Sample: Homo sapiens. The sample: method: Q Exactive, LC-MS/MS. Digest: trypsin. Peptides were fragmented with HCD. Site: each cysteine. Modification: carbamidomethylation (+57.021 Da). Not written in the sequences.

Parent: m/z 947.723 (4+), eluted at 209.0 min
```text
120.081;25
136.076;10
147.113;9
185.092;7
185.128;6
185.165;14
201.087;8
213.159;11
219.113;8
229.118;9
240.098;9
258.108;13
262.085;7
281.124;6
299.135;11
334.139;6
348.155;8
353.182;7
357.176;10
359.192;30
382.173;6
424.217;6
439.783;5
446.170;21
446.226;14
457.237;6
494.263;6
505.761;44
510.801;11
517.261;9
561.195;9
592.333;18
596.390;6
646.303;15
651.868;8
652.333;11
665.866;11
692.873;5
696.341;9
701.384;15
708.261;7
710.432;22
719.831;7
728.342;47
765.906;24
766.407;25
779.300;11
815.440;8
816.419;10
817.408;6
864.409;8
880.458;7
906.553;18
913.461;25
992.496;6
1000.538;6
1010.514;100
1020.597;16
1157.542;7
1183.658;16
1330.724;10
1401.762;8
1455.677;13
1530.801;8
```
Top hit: LVLNRNPVNYFAEVEQIAFDPSNM[Oxidation]PPGIEASPDK (prob. 99%)
Mods: oxidation on M24
Elemental formula: C169H259N43O54S
Bonds covered: 20 of 33
Protein: Catalase (CAT, P04040)
Protein positions: 316-349
Organism: Homo sapiens
Stretches of unproven order: L1-V2, L3-R5, P7-V8, E15-I17, A18-D20, P21-N23, P26-I28, P32-D33
Ion assignments: imm. F at 120.081, imm. Y at 136.076, y1 at 147.113, internal-PS at 185.092, internal-IA at 185.128, a2 at 185.165, internal-AE at 201.087, b2 at 213.159, internal-FA at 219.113, internal-EV at 229.118, internal-EQ-H2O at 240.098, internal-EQ at 258.108, internal-NM[Oxidation] at 262.085, internal-PSN-H2O at 281.124, internal-PSN at 299.135, internal-AFD at 334.139, internal-FAE at 348.155, internal-VEQ at 357.176, y3 at 359.192, internal-YFA at 382.173, internal-PSNM[Oxidation] at 446.170, y4 at 446.226, y9++ at 457.237, internal-PPGIE at 494.263, y10++ at 505.761, b9++ at 510.801, y5 at 517.261, b10++ at 592.333, b5 at 596.390, y6 at 646.303, b11++ at 665.866, b12-NH3++ at 692.873, y14-CH4SO++ at 696.341, b12++ at 701.384, b6 at 710.432, y14-NH3++ at 719.831, y14++ at 728.342, b13++ at 765.906, b13++ iso1 at 766.407, b14++ at 815.440, b8 at 906.553, y9 at 913.461, y10-H2O at 992.496, b17++ at 1000.538, y10 at 1010.514, b9 at 1020.597, y11 at 1157.542, b10 at 1183.658, b11 at 1330.724, b12 at 1401.762, y14 at 1455.677, b13 at 1530.801